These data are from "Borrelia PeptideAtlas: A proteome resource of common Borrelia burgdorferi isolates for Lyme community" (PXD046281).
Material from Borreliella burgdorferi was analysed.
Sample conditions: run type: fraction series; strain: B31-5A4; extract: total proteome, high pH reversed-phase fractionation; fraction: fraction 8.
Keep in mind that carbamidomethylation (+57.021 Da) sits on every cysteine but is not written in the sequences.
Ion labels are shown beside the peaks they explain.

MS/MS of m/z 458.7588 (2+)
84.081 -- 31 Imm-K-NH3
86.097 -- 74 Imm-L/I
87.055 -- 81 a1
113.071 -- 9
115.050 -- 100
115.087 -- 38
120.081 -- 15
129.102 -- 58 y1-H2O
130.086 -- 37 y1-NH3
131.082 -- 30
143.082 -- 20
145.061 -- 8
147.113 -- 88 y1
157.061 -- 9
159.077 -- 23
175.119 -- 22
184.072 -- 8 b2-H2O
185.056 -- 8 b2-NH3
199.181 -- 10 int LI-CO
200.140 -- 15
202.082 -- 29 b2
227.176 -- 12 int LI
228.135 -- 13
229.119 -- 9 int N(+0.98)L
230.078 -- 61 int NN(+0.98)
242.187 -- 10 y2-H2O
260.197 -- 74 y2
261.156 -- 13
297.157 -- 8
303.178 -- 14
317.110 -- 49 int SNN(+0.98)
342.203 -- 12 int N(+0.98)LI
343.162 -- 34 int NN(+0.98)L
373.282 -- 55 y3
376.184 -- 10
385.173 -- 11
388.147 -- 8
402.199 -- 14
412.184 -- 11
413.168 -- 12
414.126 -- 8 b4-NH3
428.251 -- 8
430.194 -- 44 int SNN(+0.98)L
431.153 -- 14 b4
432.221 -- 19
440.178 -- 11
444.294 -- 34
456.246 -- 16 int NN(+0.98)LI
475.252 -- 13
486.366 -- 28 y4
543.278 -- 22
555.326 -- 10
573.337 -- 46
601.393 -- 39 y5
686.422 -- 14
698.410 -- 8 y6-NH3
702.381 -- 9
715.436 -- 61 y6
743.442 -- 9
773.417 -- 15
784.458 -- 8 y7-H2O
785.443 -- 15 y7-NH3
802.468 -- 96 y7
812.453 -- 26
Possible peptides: {"NSNN(+0.98)LIIK": "fairly high", "NSN(+0.98)NLIIK": "very low"}
Positional isomers that this scan does not fully resolve.
Modifications: deamidation on N4 | Chemical formula: C39H69N11O14 | Theoretical neutral mass: 915.5025 Da | Bond coverage: 7 of 7